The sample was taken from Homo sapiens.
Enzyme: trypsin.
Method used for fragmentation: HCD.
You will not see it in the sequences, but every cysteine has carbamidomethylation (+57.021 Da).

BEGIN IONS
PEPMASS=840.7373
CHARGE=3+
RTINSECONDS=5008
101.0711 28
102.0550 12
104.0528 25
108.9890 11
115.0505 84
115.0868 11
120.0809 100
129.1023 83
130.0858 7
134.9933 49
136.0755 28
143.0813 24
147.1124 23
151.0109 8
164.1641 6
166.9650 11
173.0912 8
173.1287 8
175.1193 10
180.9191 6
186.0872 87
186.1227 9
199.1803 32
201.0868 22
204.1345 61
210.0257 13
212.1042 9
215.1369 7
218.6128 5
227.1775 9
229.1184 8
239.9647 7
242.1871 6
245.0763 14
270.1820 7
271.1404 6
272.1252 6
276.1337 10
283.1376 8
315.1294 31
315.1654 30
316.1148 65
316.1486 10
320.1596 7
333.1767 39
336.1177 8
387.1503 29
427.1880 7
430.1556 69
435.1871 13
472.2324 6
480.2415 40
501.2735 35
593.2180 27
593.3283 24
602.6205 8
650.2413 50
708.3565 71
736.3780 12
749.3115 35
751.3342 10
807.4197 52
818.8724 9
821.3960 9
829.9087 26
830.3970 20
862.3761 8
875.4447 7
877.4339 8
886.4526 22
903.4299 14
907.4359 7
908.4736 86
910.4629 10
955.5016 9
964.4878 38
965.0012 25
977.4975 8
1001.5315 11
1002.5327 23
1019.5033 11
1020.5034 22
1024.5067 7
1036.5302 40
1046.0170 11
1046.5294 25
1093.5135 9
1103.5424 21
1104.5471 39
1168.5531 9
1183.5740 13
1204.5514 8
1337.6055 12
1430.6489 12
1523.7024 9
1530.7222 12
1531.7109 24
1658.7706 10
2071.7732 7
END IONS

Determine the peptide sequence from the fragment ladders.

The neutral mass of the precursor (m/z 840.7373, 3+) is 2519.190 Da.

The y ions, taken from the C-terminus, build up from water plus a proton (19.018):
y1 147.1124: +128.0946 = K
y2 204.1345: +57.0221 = G
y3 333.1767: +129.0422 = E
y4 480.2415: +147.0648 = F
y5 593.3283: +113.0868 = L/I
y6 708.3565: +115.0282 = D
y7 807.4197: +99.0632 = V
y8 908.4736: +101.0539 = T
y9 1036.5302: +128.0566 = Q
y(n) 1530.7222: +494.1920 = a stretch of undetermined residues
Last y ion to MH+: 989.48 = a stretch of undetermined residues

b series, N-terminal residue first, counted from a proton (1.007):
b(n) 115.0505: +114.0432 = a gap consistent with N, or G + G
b(n) 186.0872: +71.0367 = A
b(n) 315.1294: +129.0422 = E
b(n) 430.1556: +115.0262 = D
b(n) 593.2180: +163.0624 = Y
b(n) 650.2413: +57.0233 = G
b(n) 749.3115: +99.0702 = V
b(n) 1337.6055: +588.2940 = a stretch of undetermined residues

Across the two ladders, b 749.3115 to the complement of y 1530.7222: 241.17 = possibly K + L/I (order not shown)
Across the two ladders, b 1337.6055 to the complement of y 1530.7222: 347.12 = a stretch of undetermined residues
Across the two ladders, b 1337.6055 to the complement of y 1036.5302: 147.07 = F

Putting the steps together: <gap 114.0432>AEDYGV<gap 241.17><gap 347.12>FQTVDLFEGK. This is not a full sequence. L is written for L/I.

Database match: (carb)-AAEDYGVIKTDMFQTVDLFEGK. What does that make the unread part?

- (carb)-A: calculated 114.043, observed 114.0432
- IK: calculated 241.179, observed 241.17
- TDM: calculated 347.115, observed 347.12
The peptide's calculated mass is 2519.189 Da.

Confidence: 0.99
Peak identities: 101.0711 -> immonium Q | 102.0550 -> immonium E | 104.0528 -> immonium M | 115.0505 -> b(1) | 120.0809 -> immonium F | 129.1023 -> y(1)-H2O | 130.0858 -> y(1)-NH3 | 136.0755 -> immonium Y | 147.1124 -> y(1) | 173.0912 -> AE-CO internal | 186.0872 -> b(2) | 186.1227 -> y(2)-H2O | 201.0868 -> AE internal | 204.1345 -> y(2) | 229.1184 -> DL internal | 242.1871 -> IK internal | 245.0763 -> ED internal | 270.1820 -> GVI internal | 276.1337 -> FQ internal | 315.1294 -> b(3) | 315.1654 -> y(3)-H2O | 316.1148 -> AED internal | 316.1486 -> y(3)-NH3 | 320.1596 -> YGV internal | 333.1767 -> y(3) | 336.1177 -> DYG internal | 430.1556 -> b(4) | 435.1871 -> DYGV internal | 480.2415 -> y(4) | 593.2180 -> b(5) | 593.3283 -> y(5) | 650.2413 -> b(6) | 708.3565 -> y(6) | 749.3115 -> b(7) | 807.4197 -> y(7) | 821.3960 -> y(14)-NH3^2+ | 829.9087 -> y(14)^2+ | 877.4339 -> y(15)-H2O^2+ | 886.4526 -> y(15)^2+ | 908.4736 -> y(8) | 955.5016 -> y(17)-H2O^2+ | 964.4878 -> y(17)^2+ | 1019.5033 -> y(9)-NH3 | 1036.5302 -> y(9) | 1046.0170 -> y(18)^2+ | 1103.5424 -> y(19)^2+ | 1337.6055 -> b(12) | 1530.7222 -> y(13)